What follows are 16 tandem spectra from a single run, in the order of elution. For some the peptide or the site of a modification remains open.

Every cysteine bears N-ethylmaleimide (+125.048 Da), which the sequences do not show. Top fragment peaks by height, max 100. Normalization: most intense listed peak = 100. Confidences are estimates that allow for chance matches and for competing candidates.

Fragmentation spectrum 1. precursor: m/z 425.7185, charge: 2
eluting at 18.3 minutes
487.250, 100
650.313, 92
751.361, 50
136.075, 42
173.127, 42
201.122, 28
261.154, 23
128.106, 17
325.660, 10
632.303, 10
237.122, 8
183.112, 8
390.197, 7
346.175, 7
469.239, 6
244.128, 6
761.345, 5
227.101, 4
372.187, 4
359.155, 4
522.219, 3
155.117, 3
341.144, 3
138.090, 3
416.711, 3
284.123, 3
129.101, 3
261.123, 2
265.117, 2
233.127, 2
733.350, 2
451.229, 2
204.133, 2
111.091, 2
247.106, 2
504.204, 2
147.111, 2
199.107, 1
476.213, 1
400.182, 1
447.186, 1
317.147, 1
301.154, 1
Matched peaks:
y1-H2O 129.101
Imm-Y 136.075
y1 147.111
a2 173.127
b2-H2O 183.112
int. PE-CO 199.107
b2 201.122
y2 204.133
int. PE 227.101
int. YP-CO 233.127
int. TY-CO 237.122
y5(2+) 244.128
int. TY-H2O 247.106
int. YP 261.123
y3 261.154
int. TY 265.117
int. PEG 284.123
y6-NH3(2+) 317.147
y6(2+) 325.660
int. PEGG 341.144
b3-H2O 346.175
y4-H2O 372.187
y4 390.197
precursor-H2O(2+) 416.711
int. YPEG 447.186
y5-H2O 469.239
y5 487.250
y6-H2O 632.303
y6 650.313
y7-H2O 733.350
y7 751.361
Sequences that fit:
* VTYPEGGK, probability 99%
PTMs: none | Molecular formula: C38H59N9O13 | Explained intensity: 91%

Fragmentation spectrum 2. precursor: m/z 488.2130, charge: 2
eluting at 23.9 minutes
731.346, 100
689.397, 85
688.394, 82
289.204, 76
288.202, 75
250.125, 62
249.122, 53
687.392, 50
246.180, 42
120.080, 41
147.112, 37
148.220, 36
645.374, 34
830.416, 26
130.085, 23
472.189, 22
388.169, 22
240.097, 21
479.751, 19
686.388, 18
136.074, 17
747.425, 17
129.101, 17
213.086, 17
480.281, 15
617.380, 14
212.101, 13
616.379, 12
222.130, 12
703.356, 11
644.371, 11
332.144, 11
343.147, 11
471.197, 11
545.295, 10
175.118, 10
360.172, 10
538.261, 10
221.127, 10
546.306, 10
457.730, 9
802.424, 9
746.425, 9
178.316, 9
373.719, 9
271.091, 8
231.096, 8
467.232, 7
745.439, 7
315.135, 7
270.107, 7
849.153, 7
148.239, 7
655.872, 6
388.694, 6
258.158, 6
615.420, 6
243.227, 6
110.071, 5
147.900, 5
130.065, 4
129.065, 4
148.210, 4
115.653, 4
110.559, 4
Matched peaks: none made
Sequences that fit: no confident match

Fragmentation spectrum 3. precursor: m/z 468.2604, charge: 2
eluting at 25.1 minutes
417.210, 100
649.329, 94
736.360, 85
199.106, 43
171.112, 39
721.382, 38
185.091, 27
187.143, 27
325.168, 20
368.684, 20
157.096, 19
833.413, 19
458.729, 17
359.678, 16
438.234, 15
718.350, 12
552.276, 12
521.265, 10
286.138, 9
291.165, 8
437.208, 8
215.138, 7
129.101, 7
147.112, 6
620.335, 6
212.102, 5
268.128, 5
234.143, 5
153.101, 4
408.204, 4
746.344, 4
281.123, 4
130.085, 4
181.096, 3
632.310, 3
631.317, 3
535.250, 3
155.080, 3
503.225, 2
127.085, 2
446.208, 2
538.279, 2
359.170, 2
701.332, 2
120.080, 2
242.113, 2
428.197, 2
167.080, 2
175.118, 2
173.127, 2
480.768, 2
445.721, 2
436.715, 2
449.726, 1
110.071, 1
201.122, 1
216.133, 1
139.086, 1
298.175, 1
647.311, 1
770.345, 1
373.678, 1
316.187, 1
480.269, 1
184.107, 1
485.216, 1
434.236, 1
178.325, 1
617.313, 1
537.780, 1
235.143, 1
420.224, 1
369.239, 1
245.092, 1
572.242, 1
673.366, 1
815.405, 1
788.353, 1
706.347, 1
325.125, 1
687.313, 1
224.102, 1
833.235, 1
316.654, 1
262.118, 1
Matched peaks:
y1 175.118
a2 187.143
b2 215.138
b3-H2O 298.175
b3 316.187
y4-NH3 417.210
y4 434.236
y5 521.265
y6 620.335
y7 721.382
Sequences that fit:
* TITVSSATR, probability 55%
* another sequence or form, probability 45%
Probably mixed in: TPSPNFGSK [z=2] - y1 147.112, b2 199.106, y2 234.143, b3 286.138, y3 291.165, y4 438.234, y5 552.276, y6 649.329, y7 736.360, b8 788.353, y8 833.413

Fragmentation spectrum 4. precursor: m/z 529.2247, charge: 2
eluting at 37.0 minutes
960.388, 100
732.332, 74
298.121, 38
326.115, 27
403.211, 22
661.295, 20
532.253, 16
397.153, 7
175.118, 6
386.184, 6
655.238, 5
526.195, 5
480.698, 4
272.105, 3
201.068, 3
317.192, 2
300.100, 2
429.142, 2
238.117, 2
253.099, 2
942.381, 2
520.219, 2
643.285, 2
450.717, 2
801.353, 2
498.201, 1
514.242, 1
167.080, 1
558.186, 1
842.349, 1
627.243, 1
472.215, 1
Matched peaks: none made
Sequences that fit: unknown

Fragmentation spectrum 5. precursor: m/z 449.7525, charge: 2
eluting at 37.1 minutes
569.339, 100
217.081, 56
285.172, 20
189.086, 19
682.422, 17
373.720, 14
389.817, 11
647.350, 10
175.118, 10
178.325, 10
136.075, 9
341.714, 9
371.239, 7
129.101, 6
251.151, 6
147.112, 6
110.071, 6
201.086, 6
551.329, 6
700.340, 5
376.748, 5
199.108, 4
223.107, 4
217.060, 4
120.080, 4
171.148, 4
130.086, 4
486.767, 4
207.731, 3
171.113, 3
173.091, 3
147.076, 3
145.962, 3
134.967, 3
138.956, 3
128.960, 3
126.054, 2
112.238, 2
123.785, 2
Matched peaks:
int. PT-CO 171.113
y1 175.118
a2 189.086
int. PT 199.108
b2 217.081
y5(2+) 285.172
y6(2+) 341.714
y3 371.239
y5-H2O 551.329
y5 569.339
y6 682.422
Sequences that fit:
* SELPTPVR, probability 60%
* another sequence or form, probability 40%

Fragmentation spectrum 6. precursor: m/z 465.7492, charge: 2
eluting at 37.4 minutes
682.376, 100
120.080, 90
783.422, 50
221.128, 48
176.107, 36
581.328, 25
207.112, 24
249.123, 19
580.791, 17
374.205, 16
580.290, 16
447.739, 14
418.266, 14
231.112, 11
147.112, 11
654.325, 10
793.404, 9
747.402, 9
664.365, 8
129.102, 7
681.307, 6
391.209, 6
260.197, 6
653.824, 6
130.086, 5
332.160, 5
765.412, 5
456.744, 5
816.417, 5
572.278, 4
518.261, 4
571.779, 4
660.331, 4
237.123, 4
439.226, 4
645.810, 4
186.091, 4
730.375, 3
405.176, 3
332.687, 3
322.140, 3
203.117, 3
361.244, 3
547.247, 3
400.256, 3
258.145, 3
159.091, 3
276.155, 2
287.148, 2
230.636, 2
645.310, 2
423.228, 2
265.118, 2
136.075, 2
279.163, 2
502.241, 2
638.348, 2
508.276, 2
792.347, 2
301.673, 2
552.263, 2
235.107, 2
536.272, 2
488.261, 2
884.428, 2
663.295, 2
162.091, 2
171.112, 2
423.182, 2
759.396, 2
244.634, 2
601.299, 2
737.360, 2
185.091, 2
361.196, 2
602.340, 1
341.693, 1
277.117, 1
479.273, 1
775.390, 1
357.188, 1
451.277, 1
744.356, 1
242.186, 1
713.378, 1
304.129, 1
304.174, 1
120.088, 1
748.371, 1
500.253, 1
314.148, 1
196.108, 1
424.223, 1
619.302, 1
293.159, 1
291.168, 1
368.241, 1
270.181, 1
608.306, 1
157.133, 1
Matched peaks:
Imm-F 120.080
y1-H2O 129.102
y1-NH3 130.086
Imm-Y 136.075
y1 147.112
a2 221.128
b2-H2O 231.112
int. TY-CO 237.123
y2-H2O 242.186
b2 249.123
y2 260.197
int. TY 265.118
y5(2+) 291.168
int. TYG-H2O 304.129
int. TYG 322.140
b3-H2O 332.160
y6-H2O(2+) 332.687
y6(2+) 341.693
y3 361.244
y4-H2O 400.256
y4 418.266
precursor-H2O(2+) 456.744
y5 581.328
y6-H2O 664.365
y6 682.376
y7-H2O 765.412
y7 783.422
Sequences that fit:
* FTTYGTLK, probability 98%
PTMs: none | Molecular formula: C44H67N9O13 | Explained intensity: 59%
Probably mixed in: SFRPPQEEFEK [z=3] - b2 235.107, y2 276.155, b3 391.209, b4 488.261, y4 552.263, y5 681.307

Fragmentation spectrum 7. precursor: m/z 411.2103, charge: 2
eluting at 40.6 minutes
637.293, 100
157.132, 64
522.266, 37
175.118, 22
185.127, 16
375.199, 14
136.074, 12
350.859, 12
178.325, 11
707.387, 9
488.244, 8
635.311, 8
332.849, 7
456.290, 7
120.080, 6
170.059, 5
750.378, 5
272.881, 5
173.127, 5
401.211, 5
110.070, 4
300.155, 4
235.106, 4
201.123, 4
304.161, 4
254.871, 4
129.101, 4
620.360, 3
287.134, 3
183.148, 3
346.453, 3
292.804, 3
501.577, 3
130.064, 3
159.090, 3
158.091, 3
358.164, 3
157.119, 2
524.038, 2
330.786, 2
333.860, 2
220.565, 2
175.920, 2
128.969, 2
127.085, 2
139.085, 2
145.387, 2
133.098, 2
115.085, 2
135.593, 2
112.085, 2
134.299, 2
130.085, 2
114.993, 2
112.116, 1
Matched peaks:
Imm-R-NH3 112.085
Imm-F 120.080
a2 157.132
y1-NH3 158.091
y1 175.118
b2 185.127
y2-NH3 287.134
b3 300.155
y2 304.161
y3 375.199
y4 522.266
y5 637.293
y6 750.378
Sequences that fit:
* ALDFAER, probability 95%
PTMs: none | Molecular formula: C36H56N10O12 | Explained intensity: 62% | Source protein: 60S ribosomal protein L2 (FGENESH: predicted gene_1.22, A0A061BIG9)

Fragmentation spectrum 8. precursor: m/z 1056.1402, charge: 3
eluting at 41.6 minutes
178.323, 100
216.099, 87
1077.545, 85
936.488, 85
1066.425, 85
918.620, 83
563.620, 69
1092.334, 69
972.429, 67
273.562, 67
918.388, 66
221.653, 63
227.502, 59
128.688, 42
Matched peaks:
b2 216.099
y8 936.488
b20(2+) 1066.425
y20(2+) 1077.545
Sequences that fit:
* SQMDDDSAYYGSQRPGASSQVPPEPVQNR, probability 60%
* another sequence or form, probability 40%

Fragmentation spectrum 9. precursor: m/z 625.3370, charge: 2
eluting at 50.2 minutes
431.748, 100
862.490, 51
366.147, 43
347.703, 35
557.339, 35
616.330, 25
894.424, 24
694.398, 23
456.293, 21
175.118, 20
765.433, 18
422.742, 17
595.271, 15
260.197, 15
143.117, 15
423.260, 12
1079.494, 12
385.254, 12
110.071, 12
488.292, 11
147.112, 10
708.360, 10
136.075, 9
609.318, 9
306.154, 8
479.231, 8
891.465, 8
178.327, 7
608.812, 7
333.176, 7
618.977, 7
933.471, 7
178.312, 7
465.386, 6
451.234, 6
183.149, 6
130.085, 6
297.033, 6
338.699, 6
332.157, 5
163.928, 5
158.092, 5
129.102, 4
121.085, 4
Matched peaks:
Imm-H 110.071
Imm-Y 136.075
y1-NH3 158.092
y1 175.118
int. PAH 306.154
y6-H2O(2+) 338.699
y6(2+) 347.703
y3 385.254
y8-H2O(2+) 422.742
y8(2+) 431.748
y4 456.293
y9(2+) 488.292
y5 557.339
precursor-H2O(2+) 616.330
y6 694.398
y7 765.433
y8 862.490
Sequences that fit:
* [-17.0265]-QYLPAHTAPIR, probability 99%
PTMs: cyclisation to pyroglutamate on the N-terminus | Molecular formula: C58H88N16O15 | Explained intensity: 60%
Probably mixed in: GINAGEIDFADK [z=2] - y1 147.112, y3 333.176, y5 595.271, y6 708.360, y8 894.424, y10 1079.494

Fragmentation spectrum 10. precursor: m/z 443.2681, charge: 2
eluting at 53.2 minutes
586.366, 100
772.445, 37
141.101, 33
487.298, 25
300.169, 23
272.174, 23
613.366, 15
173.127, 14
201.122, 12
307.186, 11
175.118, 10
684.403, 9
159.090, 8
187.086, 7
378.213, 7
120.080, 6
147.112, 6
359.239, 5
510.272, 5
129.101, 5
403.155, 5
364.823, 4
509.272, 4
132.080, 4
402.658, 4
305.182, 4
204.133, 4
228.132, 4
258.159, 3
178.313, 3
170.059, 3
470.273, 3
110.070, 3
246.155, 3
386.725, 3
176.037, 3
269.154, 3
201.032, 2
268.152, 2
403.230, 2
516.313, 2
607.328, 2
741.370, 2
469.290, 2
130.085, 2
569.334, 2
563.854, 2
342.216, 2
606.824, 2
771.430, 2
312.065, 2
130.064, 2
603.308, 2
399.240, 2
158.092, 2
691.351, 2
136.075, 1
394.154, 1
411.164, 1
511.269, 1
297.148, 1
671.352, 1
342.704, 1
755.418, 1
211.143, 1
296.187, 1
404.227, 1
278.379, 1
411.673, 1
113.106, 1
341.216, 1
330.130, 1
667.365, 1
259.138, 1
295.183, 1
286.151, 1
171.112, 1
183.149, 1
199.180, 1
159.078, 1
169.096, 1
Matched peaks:
y1-NH3 158.092
Imm-W 159.090
y1 175.118
int. VQ 228.132
y2 246.155
a2 272.174
b2 300.169
int. VQI 341.216
y3-NH3 342.216
y3 359.239
y6-NH3(2+) 378.213
y6(2+) 386.725
b3 399.240
y4-H2O 469.290
y4-NH3 470.273
y4 487.298
b4-NH3 510.272
y5-NH3 569.334
y5 586.366
y6-NH3 755.418
y6 772.445
Sequences that fit:
* IWVQIAR, probability 95%
PTMs: none | Molecular formula: C42H68N12O9 | Explained intensity: 55%

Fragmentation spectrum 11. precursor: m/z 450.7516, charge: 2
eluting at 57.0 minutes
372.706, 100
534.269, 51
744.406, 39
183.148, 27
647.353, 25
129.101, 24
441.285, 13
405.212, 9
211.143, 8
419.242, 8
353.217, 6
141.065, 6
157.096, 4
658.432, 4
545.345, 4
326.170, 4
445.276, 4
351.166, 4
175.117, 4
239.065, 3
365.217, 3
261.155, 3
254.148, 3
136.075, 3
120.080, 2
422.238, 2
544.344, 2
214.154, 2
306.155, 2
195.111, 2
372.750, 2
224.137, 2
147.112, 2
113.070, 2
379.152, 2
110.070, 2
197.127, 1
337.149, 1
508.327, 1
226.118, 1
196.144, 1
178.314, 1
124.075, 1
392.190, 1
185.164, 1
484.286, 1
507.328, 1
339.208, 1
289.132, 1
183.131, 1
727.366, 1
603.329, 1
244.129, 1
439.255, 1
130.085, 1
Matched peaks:
a2 129.101
b2 157.096
y1 175.117
int. PI-CO 183.148
int. VP 197.127
int. PI 211.143
b3 254.148
y2-NH3 289.132
y2 306.155
int. PID 326.170
y6(2+) 372.706
y3 419.242
y7(2+) 422.238
int. PIDI 439.255
y4 534.269
y5 647.353
y6 744.406
Sequences that fit:
* GVPIDIMR, probability 98%
PTMs: none | Molecular formula: C39H69N11O11S | Explained intensity: 75%

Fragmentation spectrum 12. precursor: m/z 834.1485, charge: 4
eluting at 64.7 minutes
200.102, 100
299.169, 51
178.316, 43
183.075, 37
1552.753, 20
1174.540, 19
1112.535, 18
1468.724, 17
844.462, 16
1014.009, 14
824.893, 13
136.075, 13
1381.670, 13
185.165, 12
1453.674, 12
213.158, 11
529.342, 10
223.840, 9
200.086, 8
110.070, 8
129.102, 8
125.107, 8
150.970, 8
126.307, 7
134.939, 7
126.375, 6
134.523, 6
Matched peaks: none made
Sequences that fit: unassigned

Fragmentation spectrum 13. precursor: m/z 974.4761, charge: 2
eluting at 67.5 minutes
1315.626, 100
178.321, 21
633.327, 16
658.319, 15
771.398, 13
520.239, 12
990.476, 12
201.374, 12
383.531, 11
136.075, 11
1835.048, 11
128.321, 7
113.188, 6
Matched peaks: none made
Sequences that fit: unknown

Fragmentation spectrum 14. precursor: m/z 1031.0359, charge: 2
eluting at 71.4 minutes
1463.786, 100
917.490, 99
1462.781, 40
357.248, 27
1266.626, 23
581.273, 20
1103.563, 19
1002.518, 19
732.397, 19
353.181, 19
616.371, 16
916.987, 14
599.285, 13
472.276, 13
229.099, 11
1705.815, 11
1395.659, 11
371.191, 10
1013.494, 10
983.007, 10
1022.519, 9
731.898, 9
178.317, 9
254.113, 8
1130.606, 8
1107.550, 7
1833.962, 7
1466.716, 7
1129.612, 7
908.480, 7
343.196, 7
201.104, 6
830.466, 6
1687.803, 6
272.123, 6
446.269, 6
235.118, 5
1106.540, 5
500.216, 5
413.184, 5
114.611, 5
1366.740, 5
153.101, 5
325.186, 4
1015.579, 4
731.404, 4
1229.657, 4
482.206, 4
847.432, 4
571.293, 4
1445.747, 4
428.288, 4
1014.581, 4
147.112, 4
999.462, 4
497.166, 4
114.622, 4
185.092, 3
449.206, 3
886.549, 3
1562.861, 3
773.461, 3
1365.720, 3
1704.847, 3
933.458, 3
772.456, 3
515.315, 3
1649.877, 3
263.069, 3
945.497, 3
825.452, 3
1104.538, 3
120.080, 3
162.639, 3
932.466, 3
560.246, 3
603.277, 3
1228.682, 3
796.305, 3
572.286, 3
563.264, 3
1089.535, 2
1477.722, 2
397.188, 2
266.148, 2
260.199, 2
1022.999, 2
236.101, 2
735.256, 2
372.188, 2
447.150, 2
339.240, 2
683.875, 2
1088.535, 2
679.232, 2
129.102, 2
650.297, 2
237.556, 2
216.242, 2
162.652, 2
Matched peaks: none made
Sequences that fit: no confident match

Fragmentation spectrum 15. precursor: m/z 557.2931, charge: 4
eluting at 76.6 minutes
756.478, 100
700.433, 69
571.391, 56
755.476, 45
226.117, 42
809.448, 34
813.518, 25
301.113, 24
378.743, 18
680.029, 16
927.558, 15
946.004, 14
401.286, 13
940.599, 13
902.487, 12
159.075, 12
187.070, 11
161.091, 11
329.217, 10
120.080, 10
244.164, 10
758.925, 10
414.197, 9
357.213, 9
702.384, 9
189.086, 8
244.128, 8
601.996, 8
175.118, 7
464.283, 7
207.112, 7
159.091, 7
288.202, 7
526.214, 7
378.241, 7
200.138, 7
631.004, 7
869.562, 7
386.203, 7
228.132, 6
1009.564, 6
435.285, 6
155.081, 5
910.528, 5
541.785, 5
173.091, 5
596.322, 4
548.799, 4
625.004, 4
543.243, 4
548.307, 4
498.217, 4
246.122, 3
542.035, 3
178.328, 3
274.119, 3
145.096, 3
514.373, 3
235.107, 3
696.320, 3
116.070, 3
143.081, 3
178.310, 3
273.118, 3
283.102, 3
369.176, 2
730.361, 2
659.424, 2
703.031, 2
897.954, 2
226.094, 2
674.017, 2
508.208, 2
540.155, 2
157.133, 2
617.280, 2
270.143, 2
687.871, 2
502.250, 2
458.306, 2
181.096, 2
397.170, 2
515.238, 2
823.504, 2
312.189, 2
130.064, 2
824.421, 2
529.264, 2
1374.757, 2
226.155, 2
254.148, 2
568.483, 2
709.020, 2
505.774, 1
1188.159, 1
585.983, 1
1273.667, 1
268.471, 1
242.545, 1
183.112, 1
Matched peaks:
Imm-F 120.080
Imm-W 159.091
a2 161.091
b2 189.086
y2-H2O 226.155
y2 244.164
y4 502.250
y15(3+) 601.996
y5 617.280
y16(3+) 631.004
y17(3+) 680.029
y12(2+) 702.384
y6 730.361
y13(2+) 758.925
y14(2+) 809.448
y15(2+) 902.487
y16(2+) 946.004
Sequences that fit:
* TSFSWTILRPGHLLDEEPK, probability 98%
PTMs: none | Molecular formula: C102H156N26O30 | Explained intensity: 19% | Source protein: BY PROTMAP: gi|472588149|gb|EMS25621.1| NAD dependent oxidoreductase [Rhodosporidium toruloides NP11] gi|647395935|emb|CDR37846.1| RHTO0S03e00276g1_1 [Rhodosporidium toruloides] (FGENESH: predicted gene_8.43, A0A0K3CI78)

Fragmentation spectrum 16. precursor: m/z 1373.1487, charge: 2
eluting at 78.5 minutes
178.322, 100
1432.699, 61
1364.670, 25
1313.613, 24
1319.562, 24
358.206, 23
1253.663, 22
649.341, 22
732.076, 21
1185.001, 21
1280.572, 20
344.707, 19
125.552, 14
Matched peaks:
y3 358.206
y5 649.341
b11 1313.613
y13 1432.699
Sequences that fit:
* QM[+15.9949]FNPGYALFQPQAADSLTYQPNK, probability 60%
* another sequence or form, probability 40%

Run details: Organisms in this study: Yarrowia lipolytica and Rhodotorula toruloides. Proteins were cut into peptides with trypsin. Fragmentation | HCD.